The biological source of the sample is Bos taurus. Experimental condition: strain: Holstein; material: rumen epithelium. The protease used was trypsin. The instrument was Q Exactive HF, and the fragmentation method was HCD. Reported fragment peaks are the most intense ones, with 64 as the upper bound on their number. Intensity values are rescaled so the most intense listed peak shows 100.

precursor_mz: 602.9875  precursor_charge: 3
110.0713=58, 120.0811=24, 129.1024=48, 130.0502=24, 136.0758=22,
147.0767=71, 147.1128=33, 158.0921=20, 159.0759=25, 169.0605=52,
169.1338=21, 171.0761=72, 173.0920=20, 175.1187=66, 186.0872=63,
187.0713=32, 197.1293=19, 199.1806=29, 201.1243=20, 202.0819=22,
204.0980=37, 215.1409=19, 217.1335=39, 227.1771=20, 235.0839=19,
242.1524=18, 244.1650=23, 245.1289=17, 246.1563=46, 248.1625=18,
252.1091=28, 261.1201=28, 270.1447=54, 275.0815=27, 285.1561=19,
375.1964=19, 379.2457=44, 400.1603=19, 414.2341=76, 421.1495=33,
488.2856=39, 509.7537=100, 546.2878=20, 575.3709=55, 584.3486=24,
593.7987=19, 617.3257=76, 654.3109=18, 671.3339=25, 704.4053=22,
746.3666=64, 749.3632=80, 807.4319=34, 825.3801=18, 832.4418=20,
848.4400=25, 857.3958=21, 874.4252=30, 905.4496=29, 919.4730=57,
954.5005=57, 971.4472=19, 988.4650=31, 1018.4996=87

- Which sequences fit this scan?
    KIHPVPFNQEELEAR [firm]

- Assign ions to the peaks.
  175.1187 -> y1 | 246.1563 -> y2 | 375.1964 -> y3 | 488.2856 -> y4 | 617.3257 -> y5 | 746.3666 -> y6 | 874.4252 -> y7 | 988.4650 -> y8 | 379.2457 -> b3 | 575.3709 -> b5 | 158.0921 -> y1-NH3 | 857.3958 -> y7-NH3 | 971.4472 -> y8-NH3 | 110.0713 -> immonium H | 120.0811 -> immonium F

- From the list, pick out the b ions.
  b3 and b5.

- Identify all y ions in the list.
  y1, y2, y3, y4, y5, y6, y7 and y8.

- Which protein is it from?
  UDP glycosyltransferase 1 family polypeptide A4 (UGT1A4, Q3HUQ6), residues 8 to 22 (shared; other genes: 1).

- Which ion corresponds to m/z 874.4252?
  Identity of m/z 874.4252: y7 - the last 7 residues (QEELEAR), charge 1+.